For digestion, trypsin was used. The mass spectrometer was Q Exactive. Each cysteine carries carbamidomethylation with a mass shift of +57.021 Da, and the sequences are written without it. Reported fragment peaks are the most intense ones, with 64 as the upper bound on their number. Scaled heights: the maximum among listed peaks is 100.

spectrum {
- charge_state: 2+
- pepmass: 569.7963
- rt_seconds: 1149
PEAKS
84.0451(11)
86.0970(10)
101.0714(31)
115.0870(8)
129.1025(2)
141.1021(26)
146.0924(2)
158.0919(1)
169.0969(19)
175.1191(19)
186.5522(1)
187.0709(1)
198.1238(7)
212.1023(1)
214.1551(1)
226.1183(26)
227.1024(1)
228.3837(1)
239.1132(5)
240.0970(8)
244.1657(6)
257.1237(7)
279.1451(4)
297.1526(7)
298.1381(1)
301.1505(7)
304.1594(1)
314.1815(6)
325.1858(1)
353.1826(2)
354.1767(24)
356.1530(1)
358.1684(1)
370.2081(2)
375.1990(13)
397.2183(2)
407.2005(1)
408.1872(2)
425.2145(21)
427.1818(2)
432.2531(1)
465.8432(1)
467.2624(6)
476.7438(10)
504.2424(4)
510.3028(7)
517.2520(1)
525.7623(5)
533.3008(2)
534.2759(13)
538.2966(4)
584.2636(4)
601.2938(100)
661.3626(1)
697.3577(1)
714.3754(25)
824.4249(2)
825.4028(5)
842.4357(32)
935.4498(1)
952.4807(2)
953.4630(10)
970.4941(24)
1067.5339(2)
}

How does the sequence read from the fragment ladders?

The precursor ion (m/z 569.7963, charge 2+) has a neutral mass of 1137.578 Da.

The y ions, taken from the C-terminus, build up from water plus a proton (19.018):
y1 175.1191: +156.1013 = R
y2 304.1594: +129.0403 = E
y3 375.1990: +71.0396 = A
y4 504.2424: +129.0434 = E
y5 601.2938: +97.0514 = P
y6 714.3754: +113.0816 = L/I
y7 842.4357: +128.0603 = Q
y8 970.4941: +128.0584 = Q
y9 1067.5339: +97.0398 = P
The whole peptide (MH+) lies 71.05 above the last y ion, matching A

Series: b; read from: N-terminus; start: a proton (1.007):
b2 169.0969: +168.0896 = possibly A + P (order not shown)
b3 297.1526: +128.0557 = Q
b4 425.2145: +128.0619 = Q
b5 538.2966: +113.0821 = L/I

Matched peptide: APQQIPEAER. Calculated mass: 1137.578 Da. Telling L from I takes more than these masses.

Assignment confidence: almost certain, 99%
Peak identities: 175.12 -> y1 | 304.16 -> y2 | 375.20 -> y3 | 504.24 -> y4 | 601.29 -> y5 | 301.15 -> y5^2 | 714.38 -> y6 | 842.44 -> y7 | 970.49 -> y8 | 1067.53 -> y9 | 534.28 -> y9^2 | 169.10 -> b2 | 297.15 -> b3 | 425.21 -> b4 | 538.30 -> b5 | 158.09 -> y1-NH3 | 358.17 -> y3-NH3 | 584.26 -> y5-NH3 | 697.36 -> y6-NH3 | 824.42 -> y7-H2O | 825.40 -> y7-NH3 | 952.48 -> y8-H2O | 953.46 -> y8-NH3 | 476.74 -> y8-H2O^2 | 525.76 -> y9-NH3^2 | 279.15 -> b3-H2O | 407.20 -> b4-H2O | 408.19 -> b4-NH3 | 141.10 -> a2 | 397.22 -> a4 | 510.30 -> a5 | 198.12 -> int(PQ-CO) | 226.12 -> int(PQ) | 227.10 -> int(PE) | 257.12 -> int(QQ) | 298.14 -> int(PEA) | 354.18 -> int(PQQ) | 370.21 -> int(QQI) | 427.18 -> int(PEAE) | 467.26 -> int(PQQI) | 84.05 -> imm. E-H2O | 86.10 -> imm. L/I | 101.07 -> imm. Q